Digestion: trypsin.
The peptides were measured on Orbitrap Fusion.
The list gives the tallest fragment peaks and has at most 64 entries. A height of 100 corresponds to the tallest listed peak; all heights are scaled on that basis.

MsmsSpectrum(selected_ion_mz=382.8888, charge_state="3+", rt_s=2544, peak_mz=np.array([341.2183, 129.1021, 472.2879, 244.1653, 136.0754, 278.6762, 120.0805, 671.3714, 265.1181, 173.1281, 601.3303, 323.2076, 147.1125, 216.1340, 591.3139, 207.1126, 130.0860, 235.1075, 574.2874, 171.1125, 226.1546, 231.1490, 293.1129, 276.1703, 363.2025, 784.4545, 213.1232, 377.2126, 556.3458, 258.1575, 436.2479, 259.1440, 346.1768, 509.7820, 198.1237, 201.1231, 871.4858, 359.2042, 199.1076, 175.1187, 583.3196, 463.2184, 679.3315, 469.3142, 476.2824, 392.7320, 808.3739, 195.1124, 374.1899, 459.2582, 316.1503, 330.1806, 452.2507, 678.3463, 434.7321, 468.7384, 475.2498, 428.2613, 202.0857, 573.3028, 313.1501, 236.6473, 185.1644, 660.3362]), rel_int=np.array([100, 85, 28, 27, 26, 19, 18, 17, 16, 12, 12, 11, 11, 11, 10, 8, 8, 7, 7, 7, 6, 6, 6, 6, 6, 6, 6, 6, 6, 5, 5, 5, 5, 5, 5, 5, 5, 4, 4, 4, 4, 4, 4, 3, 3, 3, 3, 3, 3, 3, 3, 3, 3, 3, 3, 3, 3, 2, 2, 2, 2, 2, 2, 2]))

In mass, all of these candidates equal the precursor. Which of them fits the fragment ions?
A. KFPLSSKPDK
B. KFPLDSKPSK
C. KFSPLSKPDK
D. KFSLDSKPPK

KFSLDSKPPK, listed as D.

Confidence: almost certain
Ions assigned: 120.08 -> Imm-F; 129.10 -> y1-18; 130.09 -> y1-17; 147.11 -> y1; 171.11 -> y3(2+); 173.13 -> int(SL-28); 195.11 -> int(PP); 198.12 -> int(SK-18); 201.12 -> int(SL); 207.11 -> int(FS-28); 216.13 -> int(SK); 226.15 -> y2-18; 235.11 -> int(FS); 244.17 -> y2; 258.16 -> b2-18; 259.14 -> b2-17; 276.17 -> b2; 278.68 -> y5(2+); 316.15 -> int(SLD); 323.21 -> y3-18; 341.22 -> y3; 346.18 -> b3-17; 363.20 -> b3; 377.21 -> precursor-17(3+); 392.73 -> y7(2+); 436.25 -> y8(2+); 452.25 -> b8(2+); 459.26 -> b4-17; 463.22 -> int(FSLD); 469.31 -> y4; 476.28 -> b4; 509.78 -> y9(2+); 556.35 -> y5; 573.30 -> b5-18; 574.29 -> b5-17; 591.31 -> b5; 660.34 -> b6-18; 671.37 -> y6; 678.35 -> b6; 784.45 -> y7; 871.49 -> y8